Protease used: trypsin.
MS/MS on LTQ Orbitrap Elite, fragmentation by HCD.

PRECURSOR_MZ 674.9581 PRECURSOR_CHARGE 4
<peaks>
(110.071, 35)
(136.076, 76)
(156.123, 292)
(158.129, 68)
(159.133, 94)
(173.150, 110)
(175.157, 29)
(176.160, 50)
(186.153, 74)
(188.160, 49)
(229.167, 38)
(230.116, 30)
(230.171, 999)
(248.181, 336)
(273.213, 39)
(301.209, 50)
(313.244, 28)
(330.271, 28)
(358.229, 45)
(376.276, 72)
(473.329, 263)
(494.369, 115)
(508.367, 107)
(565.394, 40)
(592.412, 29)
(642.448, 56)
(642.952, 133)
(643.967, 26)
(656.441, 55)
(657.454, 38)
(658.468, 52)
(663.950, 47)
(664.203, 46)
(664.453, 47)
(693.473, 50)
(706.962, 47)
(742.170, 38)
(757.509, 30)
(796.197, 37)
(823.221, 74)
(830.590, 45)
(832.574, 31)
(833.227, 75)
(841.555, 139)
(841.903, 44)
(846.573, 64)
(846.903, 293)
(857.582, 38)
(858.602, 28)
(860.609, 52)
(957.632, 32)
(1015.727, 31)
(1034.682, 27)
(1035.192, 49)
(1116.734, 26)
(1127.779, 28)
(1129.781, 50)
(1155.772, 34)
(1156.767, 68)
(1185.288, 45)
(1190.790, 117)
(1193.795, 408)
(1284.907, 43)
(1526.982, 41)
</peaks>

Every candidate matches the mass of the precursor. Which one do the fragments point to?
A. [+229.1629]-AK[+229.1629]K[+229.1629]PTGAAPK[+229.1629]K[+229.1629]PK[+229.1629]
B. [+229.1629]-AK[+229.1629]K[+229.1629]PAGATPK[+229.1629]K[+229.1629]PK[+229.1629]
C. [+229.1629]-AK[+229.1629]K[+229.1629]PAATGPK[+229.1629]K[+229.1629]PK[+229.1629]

Option: B; peptide: [+229.1629]-AK[+229.1629]K[+229.1629]PAGATPK[+229.1629]K[+229.1629]PK[+229.1629].

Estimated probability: 99%
Fragment assignments:
* 230.171 = whole tag
* 473.329 = y2
* 841.555 = y10^2
* 642.952 = y5^2
* 508.367 = b3^2
* 376.276 = y1
* 656.441 = b7^2
* 658.468 = b2
* 301.209 = b1
* 693.473 = y6^2
* 706.962 = b8^2
* 830.590 = y3
* 1284.907 = y5
* 273.213 = a1
* 742.170 = b11^3
* 1015.727 = b3
* 757.509 = y8^2
* 230.116 = int. GAT
* 592.412 = b5^2